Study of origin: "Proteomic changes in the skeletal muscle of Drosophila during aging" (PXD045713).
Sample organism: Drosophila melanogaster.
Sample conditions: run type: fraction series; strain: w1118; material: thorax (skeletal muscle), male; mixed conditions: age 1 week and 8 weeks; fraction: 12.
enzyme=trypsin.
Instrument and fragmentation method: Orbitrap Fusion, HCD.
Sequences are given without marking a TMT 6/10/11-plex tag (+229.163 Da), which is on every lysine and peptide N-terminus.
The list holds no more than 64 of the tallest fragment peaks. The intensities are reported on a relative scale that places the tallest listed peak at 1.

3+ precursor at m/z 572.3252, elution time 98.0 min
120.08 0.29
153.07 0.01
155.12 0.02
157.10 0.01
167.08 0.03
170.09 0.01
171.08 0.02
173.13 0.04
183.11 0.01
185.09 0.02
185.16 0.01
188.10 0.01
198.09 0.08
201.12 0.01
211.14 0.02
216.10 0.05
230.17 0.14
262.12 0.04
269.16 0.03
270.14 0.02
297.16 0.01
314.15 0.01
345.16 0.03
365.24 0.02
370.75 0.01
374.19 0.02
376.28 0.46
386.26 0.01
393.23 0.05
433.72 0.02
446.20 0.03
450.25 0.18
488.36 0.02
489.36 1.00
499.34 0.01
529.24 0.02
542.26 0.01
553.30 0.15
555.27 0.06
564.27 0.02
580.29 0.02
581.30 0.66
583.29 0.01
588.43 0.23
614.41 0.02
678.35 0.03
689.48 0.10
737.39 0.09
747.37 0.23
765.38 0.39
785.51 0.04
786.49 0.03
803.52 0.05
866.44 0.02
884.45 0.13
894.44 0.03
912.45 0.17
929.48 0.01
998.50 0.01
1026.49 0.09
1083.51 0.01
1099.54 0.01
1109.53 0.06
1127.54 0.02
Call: YGMPSFNTVLK
Posterior probability: 0.99
Other candidates: -
Formula: C74[13C]8H129N15[15N]2O20S | Precursor error: +0.5 ppm | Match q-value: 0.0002 | Observed mass: 1713.954 Da | Residues whose order the peaks leave open: none
Peaks accounted for: [(376.28, "y1+"), (489.36, "y2+"), (588.43, "y3+"), (689.48, "y4+"), (803.52, "y5+"), (393.23, "b1+"), (450.25, "b2+"), (581.30, "b3+"), (678.35, "b4+"), (765.38, "b5+"), (912.45, "b6+"), (1026.49, "b7+"), (1127.54, "b8+"), (785.51, "y5-H2O+"), (786.49, "y5-NH3+"), (747.37, "b5-H2O+"), (894.44, "b6-H2O+"), (1109.53, "b8-H2O+"), (365.24, "a1+"), (553.30, "a3+"), (737.39, "a5+"), (884.45, "a6+"), (998.50, "a7+"), (1099.54, "a8+"), (157.10, "int. PS-CO"), (167.08, "int. PS-H2O"), (173.13, "int. TV-CO"), (183.11, "int. TV-H2O"), (185.09, "int. PS"), (188.10, "int. NT-CO"), (198.09, "int. NT-H2O"), (201.12, "int. TV"), (216.10, "int. NT"), (262.12, "int. FN"), (446.20, "int. PSFN"), (120.08, "imm(F)"), (230.17, "cleaved tag")]